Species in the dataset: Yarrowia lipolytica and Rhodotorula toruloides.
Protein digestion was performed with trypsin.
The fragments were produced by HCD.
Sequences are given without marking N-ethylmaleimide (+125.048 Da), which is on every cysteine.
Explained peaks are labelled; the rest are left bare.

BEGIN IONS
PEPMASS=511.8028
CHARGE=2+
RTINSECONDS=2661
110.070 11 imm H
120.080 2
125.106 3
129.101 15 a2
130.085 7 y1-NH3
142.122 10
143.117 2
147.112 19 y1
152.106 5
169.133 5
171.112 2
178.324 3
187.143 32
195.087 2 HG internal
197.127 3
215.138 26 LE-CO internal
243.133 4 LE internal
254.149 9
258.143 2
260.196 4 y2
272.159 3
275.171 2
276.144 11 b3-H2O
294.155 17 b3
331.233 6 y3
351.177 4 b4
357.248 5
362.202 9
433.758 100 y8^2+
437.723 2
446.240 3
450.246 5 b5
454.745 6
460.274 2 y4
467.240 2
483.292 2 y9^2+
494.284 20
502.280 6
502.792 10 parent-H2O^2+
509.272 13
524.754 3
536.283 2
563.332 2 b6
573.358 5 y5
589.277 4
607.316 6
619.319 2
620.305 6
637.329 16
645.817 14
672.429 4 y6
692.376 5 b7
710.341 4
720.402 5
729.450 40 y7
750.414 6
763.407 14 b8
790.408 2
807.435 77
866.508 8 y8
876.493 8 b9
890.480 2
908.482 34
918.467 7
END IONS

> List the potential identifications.
GVHGVLEALK - 99%

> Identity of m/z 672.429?
The ion at m/z 672.429 is y6, corresponding to the last 6 residues (VLEALK), charge 1+.

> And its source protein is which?
HECT-type E3 ubiquitin transferase (RHTO0S_10e05402g, A0A061B5C4, Rhodotorula toruloides), residues 732 to 741; number of other genes with the same peptide: 1.

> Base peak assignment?
The ion observed at m/z 433.758 is y8^2+. It represents the last 8 residues (HGVLEALK), charge 2+.

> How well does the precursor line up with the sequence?
The calculated m/z equals 511.8033; accordingly, the error equals -1.0 ppm.